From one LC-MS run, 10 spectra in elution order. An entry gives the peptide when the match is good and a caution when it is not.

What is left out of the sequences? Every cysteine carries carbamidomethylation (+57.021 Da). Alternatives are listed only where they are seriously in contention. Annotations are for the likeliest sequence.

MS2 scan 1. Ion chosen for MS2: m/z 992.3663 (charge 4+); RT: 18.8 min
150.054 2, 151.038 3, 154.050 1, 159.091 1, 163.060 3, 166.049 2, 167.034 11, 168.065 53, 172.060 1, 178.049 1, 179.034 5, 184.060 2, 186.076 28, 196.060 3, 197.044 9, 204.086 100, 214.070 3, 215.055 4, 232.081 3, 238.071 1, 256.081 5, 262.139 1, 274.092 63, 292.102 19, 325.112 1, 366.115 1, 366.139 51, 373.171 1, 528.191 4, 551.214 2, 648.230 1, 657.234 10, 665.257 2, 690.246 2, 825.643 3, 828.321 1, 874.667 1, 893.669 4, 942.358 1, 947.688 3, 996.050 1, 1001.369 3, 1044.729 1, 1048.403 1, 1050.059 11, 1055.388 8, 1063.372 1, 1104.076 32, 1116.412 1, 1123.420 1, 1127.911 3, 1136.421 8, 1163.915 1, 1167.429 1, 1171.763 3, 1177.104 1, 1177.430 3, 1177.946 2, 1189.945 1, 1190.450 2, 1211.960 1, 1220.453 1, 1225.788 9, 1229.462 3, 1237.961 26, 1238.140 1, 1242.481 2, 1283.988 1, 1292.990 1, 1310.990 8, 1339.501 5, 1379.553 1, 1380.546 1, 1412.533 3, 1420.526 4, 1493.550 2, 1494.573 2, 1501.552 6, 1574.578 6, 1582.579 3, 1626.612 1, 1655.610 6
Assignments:
imm. W 159.09
oxonium HexNAc-2H2O 168.07
oxonium HexNAc-H2O 186.08
oxonium HexNAc 204.09
y2 262.14
oxonium NeuAc-H2O 274.09
oxonium NeuAc 292.10
oxonium HexHexNAc 366.14
y3-H2O 373.17
oxonium Hex2HexNAc 528.19
y4 551.21
y5-NH3 648.23
oxonium HexHexNAcNeuAc 657.23
y5 665.26
Y1(3+) 825.64
y6 828.32
Y4(3+) 1001.37
y8 1048.40
Y5(3+) 1055.39
b17(2+) 1063.37
Y0(2+) 1136.42
b9 1167.43
Y1(2+) 1237.96
y10 1242.48
Y1+Fuc(2+) 1310.99
Y2(2+) 1339.50
y11 1379.55
y11 iso1 1380.55
Y2+Fuc(2+) 1412.53
Y3(2+) 1420.53
Y4(2+) 1501.55
Y5(2+) 1582.58
y13 1626.61
Proposed peptides:
  WGQN[+1694.6027]CSCHHGGYYNCEDK: 0.90
Modifications: an N-glycan of composition HexNAc3Hex4Fuc1NeuAc1 on N4
Calculated monoisotopic mass: 3965.4344 Da
Measured neutral mass: 3965.436 Da
Order not fixed by the main ion series: W1-C5, S6-C7, G11-Y12, C15-E16

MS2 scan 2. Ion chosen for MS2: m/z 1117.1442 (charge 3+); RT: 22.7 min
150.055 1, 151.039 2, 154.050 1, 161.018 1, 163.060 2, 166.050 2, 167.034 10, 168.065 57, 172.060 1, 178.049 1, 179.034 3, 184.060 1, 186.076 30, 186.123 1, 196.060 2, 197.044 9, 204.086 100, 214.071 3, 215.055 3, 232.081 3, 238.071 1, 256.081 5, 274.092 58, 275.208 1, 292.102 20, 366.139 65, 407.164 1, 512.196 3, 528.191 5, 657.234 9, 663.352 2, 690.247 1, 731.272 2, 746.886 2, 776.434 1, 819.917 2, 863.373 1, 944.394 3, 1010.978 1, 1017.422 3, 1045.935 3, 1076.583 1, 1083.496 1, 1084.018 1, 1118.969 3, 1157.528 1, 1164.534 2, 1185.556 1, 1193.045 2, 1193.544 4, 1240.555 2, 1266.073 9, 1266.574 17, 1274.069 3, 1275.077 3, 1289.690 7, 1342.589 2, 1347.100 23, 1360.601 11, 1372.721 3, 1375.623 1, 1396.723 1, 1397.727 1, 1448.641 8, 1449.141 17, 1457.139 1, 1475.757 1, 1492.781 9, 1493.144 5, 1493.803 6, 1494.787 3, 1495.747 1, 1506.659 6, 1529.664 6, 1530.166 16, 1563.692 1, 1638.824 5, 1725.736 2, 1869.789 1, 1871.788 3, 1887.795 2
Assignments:
oxonium HexNAc-2H2O 168.07
oxonium HexNAc-H2O 186.08
a2 186.12
oxonium HexNAc 204.09
oxonium NeuAc-H2O 274.09
y2 275.21
oxonium NeuAc 292.10
oxonium HexHexNAc 366.14
oxonium HexHexNAcFuc 512.20
oxonium Hex2HexNAc 528.19
oxonium HexHexNAcNeuAc 657.23
y5 663.35
Y1(2+) 746.89
y6 776.43
Y1+Fuc(2+) 819.92
y9 1076.58
Y0 1289.69
Y1 1492.78
Y1+Fuc 1638.82
Proposed peptides:
  N[+2059.7349]VTAQICIDKK: 0.90
Modifications: an N-glycan of composition HexNAc4Hex5Fuc1NeuAc1 on N1
Calculated monoisotopic mass: 3348.4159 Da
Measured neutral mass: 3348.411 Da
Order not fixed by the main ion series: N1-V2, T3-Q5, C7-D9

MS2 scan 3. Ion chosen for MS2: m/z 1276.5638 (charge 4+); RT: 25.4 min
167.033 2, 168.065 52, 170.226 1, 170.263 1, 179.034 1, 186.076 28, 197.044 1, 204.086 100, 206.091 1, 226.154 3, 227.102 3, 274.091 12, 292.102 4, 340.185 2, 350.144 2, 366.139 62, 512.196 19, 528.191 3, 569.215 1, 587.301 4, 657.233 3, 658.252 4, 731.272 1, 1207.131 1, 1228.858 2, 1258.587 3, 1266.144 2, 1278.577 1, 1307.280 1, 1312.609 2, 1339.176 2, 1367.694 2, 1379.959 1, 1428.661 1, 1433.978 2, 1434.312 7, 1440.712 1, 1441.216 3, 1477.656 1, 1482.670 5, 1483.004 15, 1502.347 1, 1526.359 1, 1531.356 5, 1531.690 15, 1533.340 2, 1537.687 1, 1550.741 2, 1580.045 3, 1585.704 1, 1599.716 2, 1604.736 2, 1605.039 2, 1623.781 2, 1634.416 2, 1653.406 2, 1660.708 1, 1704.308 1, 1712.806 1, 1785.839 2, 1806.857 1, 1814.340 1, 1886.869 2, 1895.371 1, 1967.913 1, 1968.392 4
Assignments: no assignments
Proposed peptides: not identified
Measured neutral mass: 5102.226 Da

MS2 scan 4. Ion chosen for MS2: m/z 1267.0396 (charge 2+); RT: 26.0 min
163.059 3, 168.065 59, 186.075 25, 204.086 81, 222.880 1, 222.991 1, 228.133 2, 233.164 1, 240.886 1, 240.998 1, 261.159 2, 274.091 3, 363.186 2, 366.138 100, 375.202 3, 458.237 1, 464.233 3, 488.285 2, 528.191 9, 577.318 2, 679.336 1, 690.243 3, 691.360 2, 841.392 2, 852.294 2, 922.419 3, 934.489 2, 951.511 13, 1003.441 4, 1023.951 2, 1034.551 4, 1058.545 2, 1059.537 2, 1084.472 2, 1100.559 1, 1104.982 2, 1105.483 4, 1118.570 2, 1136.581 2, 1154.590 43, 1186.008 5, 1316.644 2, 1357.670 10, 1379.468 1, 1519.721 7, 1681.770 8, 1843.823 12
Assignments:
oxonium HexNAc-2H2O 168.07
oxonium HexNAc-H2O 186.08
oxonium HexNAc 204.09
LN internal 228.13
a2 233.16
b2 261.16
y3 363.19
oxonium HexHexNAc 366.14
b3 375.20
y4 464.23
b4 488.29
oxonium Hex2HexNAc 528.19
y5 577.32
Y2(2+) 679.34
y6 691.36
Y4(2+) 841.39
Y5(2+) 922.42
Y0 951.51
Y1 1154.59
Y2 1357.67
Y3 1519.72
Y4 1681.77
Y5 1843.82
Proposed peptides:
  FLN[+1581.5551]LTSEK: 0.90
Modifications: an N-glycan of composition HexNAc3Hex6 on N3
Calculated monoisotopic mass: 2532.0624 Da
Measured neutral mass: 2532.065 Da
Order not fixed by the main ion series: F1-L2, S6-K8

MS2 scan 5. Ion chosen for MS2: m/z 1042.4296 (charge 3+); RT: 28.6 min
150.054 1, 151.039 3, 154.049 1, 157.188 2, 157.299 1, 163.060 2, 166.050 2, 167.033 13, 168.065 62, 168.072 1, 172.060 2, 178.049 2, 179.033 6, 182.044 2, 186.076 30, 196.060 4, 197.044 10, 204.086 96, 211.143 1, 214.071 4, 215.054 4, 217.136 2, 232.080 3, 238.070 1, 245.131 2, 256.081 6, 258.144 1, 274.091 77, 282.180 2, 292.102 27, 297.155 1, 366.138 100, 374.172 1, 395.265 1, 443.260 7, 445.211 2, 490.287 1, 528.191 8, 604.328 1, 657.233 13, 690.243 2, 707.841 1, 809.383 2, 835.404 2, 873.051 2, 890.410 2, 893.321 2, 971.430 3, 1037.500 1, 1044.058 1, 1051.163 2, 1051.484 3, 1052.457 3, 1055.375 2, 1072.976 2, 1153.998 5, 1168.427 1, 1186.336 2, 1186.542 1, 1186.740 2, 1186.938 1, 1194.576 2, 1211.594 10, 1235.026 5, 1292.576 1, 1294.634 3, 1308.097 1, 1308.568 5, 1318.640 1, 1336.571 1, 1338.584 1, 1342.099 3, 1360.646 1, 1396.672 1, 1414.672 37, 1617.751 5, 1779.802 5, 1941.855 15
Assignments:
oxonium HexNAc-2H2O 168.07
oxonium HexNAc-H2O 186.08
oxonium HexNAc 204.09
a2 217.14
b2 245.13
y2-H2O 258.14
oxonium NeuAc-H2O 274.09
oxonium NeuAc 292.10
oxonium HexHexNAc 366.14
b3 374.17
b4 445.21
y4 490.29
oxonium Hex2HexNAc 528.19
y5 604.33
oxonium HexHexNAcNeuAc 657.23
Y1(2+) 707.84
Y2(2+) 809.38
b7 835.40
Y3(2+) 890.41
Y4(2+) 971.43
Y5(2+) 1052.46
Y0 1211.59
Y1 1414.67
Y2 1617.75
Y3 1779.80
Y4 1941.86
Proposed peptides:
  MLEAYN[+1913.6770]LTEK: 0.90
Modifications: an N-glycan of composition HexNAc4Hex5NeuAc1 on N6
Calculated monoisotopic mass: 3124.2674 Da
Measured neutral mass: 3124.267 Da
Order not fixed by the main ion series: M1-L2, T8-K10

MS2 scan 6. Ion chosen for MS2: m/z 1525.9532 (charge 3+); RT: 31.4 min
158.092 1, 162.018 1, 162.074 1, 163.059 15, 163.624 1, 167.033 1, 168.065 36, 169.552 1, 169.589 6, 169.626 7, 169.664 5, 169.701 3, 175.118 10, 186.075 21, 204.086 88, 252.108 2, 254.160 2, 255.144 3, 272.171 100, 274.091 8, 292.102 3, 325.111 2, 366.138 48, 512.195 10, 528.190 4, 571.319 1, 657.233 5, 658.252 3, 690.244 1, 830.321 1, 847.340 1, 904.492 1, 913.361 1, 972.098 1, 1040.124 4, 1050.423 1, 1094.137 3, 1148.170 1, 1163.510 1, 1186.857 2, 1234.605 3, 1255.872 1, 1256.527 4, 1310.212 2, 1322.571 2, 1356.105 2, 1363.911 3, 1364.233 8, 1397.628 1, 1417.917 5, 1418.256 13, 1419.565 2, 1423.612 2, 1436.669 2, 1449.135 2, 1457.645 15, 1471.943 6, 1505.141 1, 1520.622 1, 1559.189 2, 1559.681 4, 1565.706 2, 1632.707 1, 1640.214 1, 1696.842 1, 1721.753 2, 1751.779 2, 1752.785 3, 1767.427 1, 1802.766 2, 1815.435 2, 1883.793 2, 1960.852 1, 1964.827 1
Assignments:
y1-NH3 158.09
oxonium HexNAc-2H2O 168.07
y1 175.12
oxonium HexNAc-H2O 186.08
oxonium HexNAc 204.09
b2 252.11
y2-H2O 254.16
y2-NH3 255.14
y2 272.17
oxonium HexHexNAc 366.14
oxonium Hex2HexNAc 528.19
y5 571.32
b7-NH3 830.32
b7 847.34
y8 904.49
Y1(3+) 972.10
y11 1234.61
Y0(2+) 1356.11
y13 1436.67
Y1(2+) 1457.65
Y2(2+) 1559.19
Y2(2+) iso1 1559.68
y14 1565.71
Y3(2+) 1640.21
y15 1751.78
y15 iso1 1752.79
Proposed peptides:
  HNNDTQHIWESDSNEFSVIADPR, glycosylated (about 1865 Da of glycan, composition uncertain): 0.90
Measured neutral mass: 4574.838 Da

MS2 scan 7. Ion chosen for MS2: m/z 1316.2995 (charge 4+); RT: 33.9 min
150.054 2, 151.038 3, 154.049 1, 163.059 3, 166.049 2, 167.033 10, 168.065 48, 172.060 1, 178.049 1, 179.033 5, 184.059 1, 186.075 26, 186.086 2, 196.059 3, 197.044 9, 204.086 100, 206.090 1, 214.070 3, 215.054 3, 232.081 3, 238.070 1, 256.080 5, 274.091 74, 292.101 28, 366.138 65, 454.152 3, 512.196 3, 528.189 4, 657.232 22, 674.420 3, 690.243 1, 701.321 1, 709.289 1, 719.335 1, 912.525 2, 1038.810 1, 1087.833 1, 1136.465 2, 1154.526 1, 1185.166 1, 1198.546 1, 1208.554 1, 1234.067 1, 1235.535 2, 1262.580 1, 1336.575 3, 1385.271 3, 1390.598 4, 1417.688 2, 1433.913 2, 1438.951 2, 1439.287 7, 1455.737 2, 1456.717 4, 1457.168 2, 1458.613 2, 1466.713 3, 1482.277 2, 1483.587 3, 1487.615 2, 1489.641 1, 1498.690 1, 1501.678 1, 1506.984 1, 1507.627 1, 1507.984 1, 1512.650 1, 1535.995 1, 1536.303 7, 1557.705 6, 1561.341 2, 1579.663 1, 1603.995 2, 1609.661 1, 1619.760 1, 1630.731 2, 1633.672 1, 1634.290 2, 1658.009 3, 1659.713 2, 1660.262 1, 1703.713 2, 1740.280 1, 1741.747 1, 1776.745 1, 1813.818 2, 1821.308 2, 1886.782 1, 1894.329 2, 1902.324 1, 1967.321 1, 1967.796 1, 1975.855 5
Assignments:
oxonium HexNAc-2H2O 168.07
oxonium HexNAc-H2O 186.08
b2 186.09
oxonium HexNAc 204.09
oxonium NeuAc-H2O 274.09
oxonium NeuAc 292.10
oxonium HexHexNAc 366.14
oxonium HexHexNAcFuc 512.20
oxonium Hex2HexNAc 528.19
oxonium HexHexNAcNeuAc 657.23
y6 674.42
b7-H2O 701.32
b7 719.34
y8 912.53
Y1(3+) 1038.81
y13 1417.69
Y1(2+) 1557.71
y15 1619.76
Y1+Fuc(2+) 1630.73
Y3(2+) 1740.28
Y4(2+) 1821.31
Y5(2+) 1902.32
Proposed peptides:
  GQFESVAPSQN[+2350.8304]FSDSSESDTHPFVIAK: 0.90
Modifications: an N-glycan of composition HexNAc4Hex5Fuc1NeuAc2 on N11
Calculated monoisotopic mass: 5261.1612 Da
Measured neutral mass: 5261.169 Da
Order not fixed by the main ion series: G1-Q2, F3-A7, P8-F12, S13-D14, S15-D19, T20-H21, P22-K27

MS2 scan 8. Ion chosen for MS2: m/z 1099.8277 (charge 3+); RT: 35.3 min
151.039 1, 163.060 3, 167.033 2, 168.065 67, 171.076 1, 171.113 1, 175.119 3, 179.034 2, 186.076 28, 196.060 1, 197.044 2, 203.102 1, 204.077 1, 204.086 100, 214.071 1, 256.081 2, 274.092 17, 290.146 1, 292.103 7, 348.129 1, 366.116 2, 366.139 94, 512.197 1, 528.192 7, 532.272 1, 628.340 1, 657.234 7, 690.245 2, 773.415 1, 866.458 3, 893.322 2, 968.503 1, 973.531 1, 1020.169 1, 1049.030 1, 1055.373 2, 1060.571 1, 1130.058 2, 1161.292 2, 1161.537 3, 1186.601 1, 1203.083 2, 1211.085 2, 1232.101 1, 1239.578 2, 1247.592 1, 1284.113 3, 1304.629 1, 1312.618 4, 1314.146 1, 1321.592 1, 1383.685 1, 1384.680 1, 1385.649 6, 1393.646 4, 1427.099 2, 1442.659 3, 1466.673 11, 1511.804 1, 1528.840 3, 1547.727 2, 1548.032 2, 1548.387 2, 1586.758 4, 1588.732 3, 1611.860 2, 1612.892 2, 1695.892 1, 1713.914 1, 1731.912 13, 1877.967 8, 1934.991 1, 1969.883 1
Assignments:
oxonium HexNAc-2H2O 168.07
b2 171.11
y1 175.12
oxonium HexNAc-H2O 186.08
oxonium HexNAc 204.09
y2 290.15
oxonium HexHexNAc 366.14
oxonium HexHexNAcFuc 512.20
oxonium Hex2HexNAc 528.19
y4 532.27
y6 773.42
y8 973.53
Y3(2+) 1049.03
y9 1060.57
Y4(2+) 1130.06
Y5(2+) 1211.09
Y0 1528.84
Y1 1731.91
Y1+Fuc 1877.97
Y2 1934.99
Proposed peptides:
  LGALNSSLQLLEDR plus an N-glycan near 1769 Da; its composition is open: 0.90
Measured neutral mass: 3296.461 Da

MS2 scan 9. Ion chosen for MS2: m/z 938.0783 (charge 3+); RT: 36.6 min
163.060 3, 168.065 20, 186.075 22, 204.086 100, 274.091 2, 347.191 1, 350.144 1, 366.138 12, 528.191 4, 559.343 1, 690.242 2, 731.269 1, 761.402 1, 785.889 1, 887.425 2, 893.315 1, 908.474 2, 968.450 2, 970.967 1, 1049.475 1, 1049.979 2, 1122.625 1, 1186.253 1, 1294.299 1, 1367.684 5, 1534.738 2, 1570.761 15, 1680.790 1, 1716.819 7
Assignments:
oxonium HexNAc-2H2O 168.07
oxonium HexNAc-H2O 186.08
oxonium HexNAc 204.09
y3 347.19
oxonium HexHexNAc 366.14
oxonium Hex2HexNAc 528.19
y5 559.34
y7 761.40
Y1(2+) 785.89
Y2(2+) 887.43
y8 908.47
Y3(2+) 968.45
Y4(2+) 1049.48
Y4(2+) iso1 1049.98
Y0 1367.68
Y1 1570.76
Y1+Fuc 1716.82
Proposed peptides:
  N[+1444.5339]MTLFSDLVAEK: 0.90
Modifications: an N-glycan of composition HexNAc4Hex3Fuc1 on N1
Calculated monoisotopic mass: 2811.2141 Da
Measured neutral mass: 2811.213 Da
Order not fixed by the main ion series: N1-L4, S6-D7, L8-V9, A10-K12

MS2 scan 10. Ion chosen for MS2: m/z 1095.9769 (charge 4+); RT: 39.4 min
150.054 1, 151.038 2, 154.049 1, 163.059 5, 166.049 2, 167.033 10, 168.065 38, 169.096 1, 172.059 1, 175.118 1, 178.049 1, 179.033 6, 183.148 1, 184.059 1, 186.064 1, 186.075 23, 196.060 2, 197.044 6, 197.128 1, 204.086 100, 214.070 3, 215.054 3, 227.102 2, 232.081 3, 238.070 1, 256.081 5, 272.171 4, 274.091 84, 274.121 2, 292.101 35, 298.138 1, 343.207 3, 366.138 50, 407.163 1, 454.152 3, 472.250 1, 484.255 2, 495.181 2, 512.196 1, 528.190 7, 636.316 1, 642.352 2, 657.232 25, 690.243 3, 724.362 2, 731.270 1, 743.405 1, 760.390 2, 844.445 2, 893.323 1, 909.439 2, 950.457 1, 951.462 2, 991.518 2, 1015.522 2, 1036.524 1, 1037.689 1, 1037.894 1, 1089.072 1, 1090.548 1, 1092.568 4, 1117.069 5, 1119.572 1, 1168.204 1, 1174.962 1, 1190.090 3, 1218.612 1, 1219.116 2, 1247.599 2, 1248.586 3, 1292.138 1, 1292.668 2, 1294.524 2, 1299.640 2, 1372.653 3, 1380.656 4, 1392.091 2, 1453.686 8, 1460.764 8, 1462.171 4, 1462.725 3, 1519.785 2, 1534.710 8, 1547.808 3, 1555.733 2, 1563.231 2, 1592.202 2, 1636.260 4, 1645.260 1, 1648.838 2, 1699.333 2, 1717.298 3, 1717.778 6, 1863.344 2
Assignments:
oxonium HexNAc-2H2O 168.07
PA internal 169.10
y1 175.12
oxonium HexNAc-H2O 186.08
oxonium HexNAc 204.09
y2 272.17
oxonium NeuAc-H2O 274.09
oxonium NeuAc 292.10
EAP internal 298.14
y3 343.21
oxonium HexHexNAc 366.14
y4 472.25
oxonium HexHexNAcFuc 512.20
oxonium Hex2HexNAc 528.19
y6 642.35
oxonium HexHexNAcNeuAc 657.23
y7 743.41
y8 844.45
y9 991.52
Y0(2+) 1015.52
y10 1092.57
Y1(2+) 1117.07
Y1+Fuc(2+) 1190.09
Y2(2+) 1218.61
Y2(2+) iso1 1219.12
y12 1292.67
Y3(2+) 1299.64
Y4(2+) 1380.66
y14 1460.76
y15 1547.81
y16 1648.84
Proposed peptides:
  GPN[+2350.8304]LTSPASITFTTGLEAPR: 0.90
Modifications: an N-glycan of composition HexNAc4Hex5Fuc1NeuAc2 on N3
Calculated monoisotopic mass: 4379.8784 Da
Measured neutral mass: 4379.878 Da
Order not fixed by the main ion series: G1-L4, P7-A8, S9-I10, G15-L16

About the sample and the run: The proteins were cleaved with trypsin. Fragmentation by HCD.